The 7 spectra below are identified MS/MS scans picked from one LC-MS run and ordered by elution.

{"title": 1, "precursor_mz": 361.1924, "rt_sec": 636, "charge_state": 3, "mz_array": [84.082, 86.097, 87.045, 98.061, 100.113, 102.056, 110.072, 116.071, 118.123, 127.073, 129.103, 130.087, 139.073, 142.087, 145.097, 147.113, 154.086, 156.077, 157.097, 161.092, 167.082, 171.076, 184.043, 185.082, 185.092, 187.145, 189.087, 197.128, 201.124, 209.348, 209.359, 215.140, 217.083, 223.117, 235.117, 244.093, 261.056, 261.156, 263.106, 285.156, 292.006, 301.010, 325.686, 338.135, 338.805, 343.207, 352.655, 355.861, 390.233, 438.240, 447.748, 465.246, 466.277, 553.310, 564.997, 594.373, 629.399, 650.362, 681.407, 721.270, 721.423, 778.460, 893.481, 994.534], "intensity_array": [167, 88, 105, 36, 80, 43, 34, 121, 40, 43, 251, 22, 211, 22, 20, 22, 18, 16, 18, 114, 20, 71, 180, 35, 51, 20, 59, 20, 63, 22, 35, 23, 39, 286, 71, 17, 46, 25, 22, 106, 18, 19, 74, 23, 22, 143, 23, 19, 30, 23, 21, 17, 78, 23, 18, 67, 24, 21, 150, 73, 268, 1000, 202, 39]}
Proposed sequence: STDPSKYRK
Estimated probability: 0.99
Molecular formula: C46H76N14O16
Calculated mass: 1080.5564 Da
Mass error: -0.9 ppm
Share of listed intensity explained: 45%
Bonds covered: 7 of 8
Organism: Homo sapiens
Ions assigned:
778.460: y6
129.103: y1-H2O
893.481: y7
84.082: imm. K-NH3
681.407: y5
161.092: a2
466.277: y3
171.076: b2-H2O
594.373: y4
189.087: b2
994.534: y8
438.240: y7-H2O(2+)
147.113: y1
130.087: y1-NH3

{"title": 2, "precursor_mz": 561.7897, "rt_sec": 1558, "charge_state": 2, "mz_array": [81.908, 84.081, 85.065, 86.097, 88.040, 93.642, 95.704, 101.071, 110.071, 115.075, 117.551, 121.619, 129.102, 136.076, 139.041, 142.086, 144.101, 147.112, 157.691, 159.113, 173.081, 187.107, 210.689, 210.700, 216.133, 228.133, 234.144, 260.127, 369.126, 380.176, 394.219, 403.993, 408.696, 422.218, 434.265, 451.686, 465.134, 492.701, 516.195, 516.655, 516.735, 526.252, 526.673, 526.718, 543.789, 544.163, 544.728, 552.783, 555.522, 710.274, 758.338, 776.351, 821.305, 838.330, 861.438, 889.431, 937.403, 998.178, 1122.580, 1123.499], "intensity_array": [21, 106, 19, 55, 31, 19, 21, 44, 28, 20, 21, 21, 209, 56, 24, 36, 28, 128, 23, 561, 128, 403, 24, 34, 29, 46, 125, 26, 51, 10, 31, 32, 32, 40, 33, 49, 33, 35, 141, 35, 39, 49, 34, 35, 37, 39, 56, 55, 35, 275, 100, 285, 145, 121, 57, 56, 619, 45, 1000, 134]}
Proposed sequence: RTMHYSISK
Estimated probability: 0.99
Molecular formula: C48H79N15O14S
Calculated mass: 1121.5652 Da
Mass error: -0.3 ppm
Share of listed intensity explained: 23%
Bonds covered: 5 of 8
Organism: Homo sapiens
Ions assigned:
776.351: b6
129.102: y1-H2O
147.112: y1
234.144: y2
84.081: imm. K-NH3
758.338: b6-H2O
861.438: a7
136.076: imm. Y
889.431: b7
552.783: precursor-H2O(2+)
86.097: imm. L/I
526.252: b4
434.265: y4
216.133: y2-H2O
110.071: imm. H

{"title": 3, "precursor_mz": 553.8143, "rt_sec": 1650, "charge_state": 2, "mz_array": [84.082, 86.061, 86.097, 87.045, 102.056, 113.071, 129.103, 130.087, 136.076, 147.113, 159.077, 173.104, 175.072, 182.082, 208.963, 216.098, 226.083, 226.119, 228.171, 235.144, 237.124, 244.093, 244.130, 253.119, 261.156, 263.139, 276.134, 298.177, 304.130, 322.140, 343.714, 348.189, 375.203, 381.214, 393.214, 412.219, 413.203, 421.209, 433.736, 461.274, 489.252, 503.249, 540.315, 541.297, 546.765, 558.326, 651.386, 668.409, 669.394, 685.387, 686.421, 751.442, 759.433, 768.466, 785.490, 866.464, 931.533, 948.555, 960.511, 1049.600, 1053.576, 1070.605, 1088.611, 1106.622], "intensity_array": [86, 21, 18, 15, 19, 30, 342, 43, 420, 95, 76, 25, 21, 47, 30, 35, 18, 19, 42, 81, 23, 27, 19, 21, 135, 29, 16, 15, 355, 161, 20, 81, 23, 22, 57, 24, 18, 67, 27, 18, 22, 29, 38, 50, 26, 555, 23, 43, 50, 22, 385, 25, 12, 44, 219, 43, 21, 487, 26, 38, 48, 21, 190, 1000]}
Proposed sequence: GTYVKPLSNK
Estimated probability: 0.99
Molecular formula: C50H83N13O15
Calculated mass: 1105.6132 Da
Mass error: +0.8 ppm
Share of listed intensity explained: 85%
Bonds covered: 9 of 9
Organism: Homo sapiens
Ions assigned:
1106.622: precursor
558.326: y5
948.555: y8
136.076: imm. Y
686.421: y6
304.130: b3-H2O
129.103: y1-H2O
785.490: y7
322.140: b3
261.156: y2
147.113: y1
84.082: imm. K-NH3
235.144: int. YV-CO
348.189: y3
159.077: b2
421.209: b4
393.214: a4
669.394: y6-NH3
541.297: y5-NH3
768.466: y7-NH3
668.409: y6-H2O
130.087: y1-NH3
228.171: int. VK
540.315: y5-H2O
1049.600: y9
263.139: int. YV
960.511: b9
412.219: int. PLSN
931.533: y8-NH3
343.714: y6(2+)
244.130: y2-NH3
86.097: imm. L/I
461.274: y4
298.177: int. PLS

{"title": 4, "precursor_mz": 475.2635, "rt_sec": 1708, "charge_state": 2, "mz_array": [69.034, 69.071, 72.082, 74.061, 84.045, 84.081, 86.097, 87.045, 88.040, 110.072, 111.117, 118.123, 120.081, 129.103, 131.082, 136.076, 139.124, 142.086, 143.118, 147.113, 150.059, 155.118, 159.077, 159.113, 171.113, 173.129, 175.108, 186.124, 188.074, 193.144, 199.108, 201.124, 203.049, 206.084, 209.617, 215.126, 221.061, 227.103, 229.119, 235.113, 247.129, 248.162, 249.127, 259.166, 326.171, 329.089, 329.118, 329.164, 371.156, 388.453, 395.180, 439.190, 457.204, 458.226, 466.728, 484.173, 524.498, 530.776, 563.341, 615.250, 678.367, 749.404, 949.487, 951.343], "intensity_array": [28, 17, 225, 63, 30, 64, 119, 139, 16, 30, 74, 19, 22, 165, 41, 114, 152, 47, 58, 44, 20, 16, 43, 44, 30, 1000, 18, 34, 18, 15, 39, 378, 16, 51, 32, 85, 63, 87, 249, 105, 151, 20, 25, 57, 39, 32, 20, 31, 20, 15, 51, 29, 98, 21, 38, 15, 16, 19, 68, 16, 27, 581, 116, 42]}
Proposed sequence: TVADTTLTK
Estimated probability: 0.99
Molecular formula: C40H72N10O16
Calculated mass: 948.5128 Da
Mass error: -0.3 ppm
Share of listed intensity explained: 53%
Bonds covered: 5 of 8
Organism: Homo sapiens
Ions assigned:
173.129: a2
749.404: y7
201.124: b2
72.082: imm. V
129.103: y1-H2O
86.097: imm. L/I
563.341: y5
84.081: imm. K-NH3
74.061: a1
143.118: int. VA-CO
147.113: y1
171.113: int. VA
678.367: y6
248.162: y2
88.040: imm. D

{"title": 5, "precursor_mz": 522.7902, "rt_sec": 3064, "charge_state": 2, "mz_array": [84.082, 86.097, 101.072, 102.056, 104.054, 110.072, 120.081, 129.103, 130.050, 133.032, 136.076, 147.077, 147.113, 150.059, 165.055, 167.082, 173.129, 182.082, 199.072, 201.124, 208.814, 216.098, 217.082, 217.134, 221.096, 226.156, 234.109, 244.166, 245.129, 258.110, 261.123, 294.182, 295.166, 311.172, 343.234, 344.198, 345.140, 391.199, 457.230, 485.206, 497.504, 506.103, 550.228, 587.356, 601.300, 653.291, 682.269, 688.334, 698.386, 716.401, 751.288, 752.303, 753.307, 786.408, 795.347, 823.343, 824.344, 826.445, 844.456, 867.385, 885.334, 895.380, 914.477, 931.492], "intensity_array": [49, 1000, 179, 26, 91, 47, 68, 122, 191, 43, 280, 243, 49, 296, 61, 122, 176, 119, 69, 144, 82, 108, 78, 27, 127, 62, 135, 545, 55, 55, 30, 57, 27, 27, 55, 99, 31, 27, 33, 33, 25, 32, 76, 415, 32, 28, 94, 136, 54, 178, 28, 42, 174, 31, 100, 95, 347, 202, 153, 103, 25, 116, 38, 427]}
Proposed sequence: ISQEPFVPK
Estimated probability: 0.99
Molecular formula: C49H77N11O14
Calculated mass: 1043.5651 Da
Mass error: +0.7 ppm
Share of listed intensity explained: 54%
Bonds covered: 7 of 8
Organism: Homo sapiens
Ions assigned:
86.097: imm. L/I
244.166: y2
931.492: y8
587.356: y5
826.445: y7-H2O
101.072: imm. Q
716.401: y6
173.129: a2
844.456: y7
201.124: b2
129.103: y1-H2O
216.098: int. SQ
344.198: int. PFV
120.081: imm. F
226.156: y2-H2O
294.182: y5(2+)
258.110: int. QE
245.129: int. PF
343.234: y3
698.386: y6-H2O
84.082: imm. K-NH3
147.113: y1
345.140: int. SQE
217.134: int. PF-CO
311.172: b3-H2O
102.056: imm. E

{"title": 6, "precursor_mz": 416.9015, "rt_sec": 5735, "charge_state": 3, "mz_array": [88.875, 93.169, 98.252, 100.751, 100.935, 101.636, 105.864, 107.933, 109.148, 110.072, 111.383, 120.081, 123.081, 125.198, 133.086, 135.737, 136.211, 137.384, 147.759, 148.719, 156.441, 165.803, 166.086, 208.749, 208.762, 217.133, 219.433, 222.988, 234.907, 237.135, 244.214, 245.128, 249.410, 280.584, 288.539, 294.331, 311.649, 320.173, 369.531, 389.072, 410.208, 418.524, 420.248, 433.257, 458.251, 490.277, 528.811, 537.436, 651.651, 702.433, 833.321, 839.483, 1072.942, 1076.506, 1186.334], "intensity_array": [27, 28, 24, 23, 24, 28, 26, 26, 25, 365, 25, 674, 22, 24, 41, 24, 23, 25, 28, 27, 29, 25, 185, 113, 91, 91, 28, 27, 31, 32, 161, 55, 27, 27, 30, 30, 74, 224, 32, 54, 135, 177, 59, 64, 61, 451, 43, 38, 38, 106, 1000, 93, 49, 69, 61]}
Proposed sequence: RYLGIVHPFF
Estimated probability: 0.99
Molecular formula: C63H89N15O12
Calculated mass: 1247.6815 Da
Mass error: +0.9 ppm
Share of listed intensity explained: 48%
Bonds covered: 6 of 9
Organism: Homo sapiens
Ions assigned:
120.081: imm. F
490.277: b4
110.072: imm. H
320.173: b2
166.086: y1
410.208: y3
702.433: b6
839.483: b7
217.133: b3(2+)
433.257: b3
420.248: b7(2+)
245.128: int. PF
237.135: int. VH

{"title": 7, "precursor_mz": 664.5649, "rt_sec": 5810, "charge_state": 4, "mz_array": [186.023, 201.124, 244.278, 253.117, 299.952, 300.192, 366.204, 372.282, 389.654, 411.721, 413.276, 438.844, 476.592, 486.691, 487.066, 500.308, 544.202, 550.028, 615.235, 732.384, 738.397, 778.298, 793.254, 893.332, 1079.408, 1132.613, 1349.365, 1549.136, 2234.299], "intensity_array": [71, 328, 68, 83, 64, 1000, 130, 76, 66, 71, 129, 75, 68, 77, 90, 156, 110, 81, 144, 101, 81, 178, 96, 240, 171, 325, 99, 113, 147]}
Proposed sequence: KEKHYYIGIIETTWDYASDHGE
Estimated probability: 0.90
Molecular formula: C121H171N29O39
Calculated mass: 2654.2289 Da
Mass error: +0.6 ppm
Share of listed intensity explained: 30%
Bonds covered: 7 of 21
Organism: Homo sapiens
Ions assigned:
1132.613: b9
893.332: y8
778.298: y7
1079.408: y9
615.235: y6
544.202: y5
738.397: b12(2+)
389.654: y7(2+)

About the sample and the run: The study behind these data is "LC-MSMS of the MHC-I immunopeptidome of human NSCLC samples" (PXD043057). Species of origin: Homo sapiens. Sample details: material: lung tumor tissue; clinical group: non-small cell lung carcinoma; extract: MHC class I immunoprecipitation (W6/32), eluted peptides. The peptides went into the measurement without being digested by a protease. Acquired on orbitrap.